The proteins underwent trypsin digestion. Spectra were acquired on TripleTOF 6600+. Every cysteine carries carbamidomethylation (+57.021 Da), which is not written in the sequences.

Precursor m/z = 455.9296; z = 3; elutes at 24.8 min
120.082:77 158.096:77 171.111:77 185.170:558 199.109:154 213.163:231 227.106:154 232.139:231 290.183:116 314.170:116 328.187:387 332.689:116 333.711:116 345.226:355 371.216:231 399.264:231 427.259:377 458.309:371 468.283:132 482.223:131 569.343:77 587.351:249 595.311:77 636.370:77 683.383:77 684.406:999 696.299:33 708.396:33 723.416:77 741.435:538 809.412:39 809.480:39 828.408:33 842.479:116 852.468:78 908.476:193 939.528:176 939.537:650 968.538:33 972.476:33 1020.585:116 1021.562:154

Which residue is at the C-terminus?
Arginine [R].

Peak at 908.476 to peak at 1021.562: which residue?
Observed 113.086, residue mass 113.084, matched to leucine or isoleucine (L/I).

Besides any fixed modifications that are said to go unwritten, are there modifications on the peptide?
The answer is no.

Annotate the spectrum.
232.139 y2; 345.226 y3; 458.309 y4; 587.351 y5; 684.406 y6; 741.435 y7; 371.216 y7^2; 842.479 y8; 939.528 y9; 213.163 b2; 328.187 b3; 427.259 b4; 908.476 b9; 1021.562 b10; 569.343 y5-H2O; 723.416 y7-H2O; 1020.585 y10-H2O; 399.264 a4; 171.111 internal LG; 199.109 internal PT; 227.106 internal PE; 314.170 internal VDV; 482.223 internal PTGPE; 595.311 internal PTGPEL

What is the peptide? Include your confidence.
IVDVPTGPELLGR
Probability: 0.99

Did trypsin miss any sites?
The peptide contains none.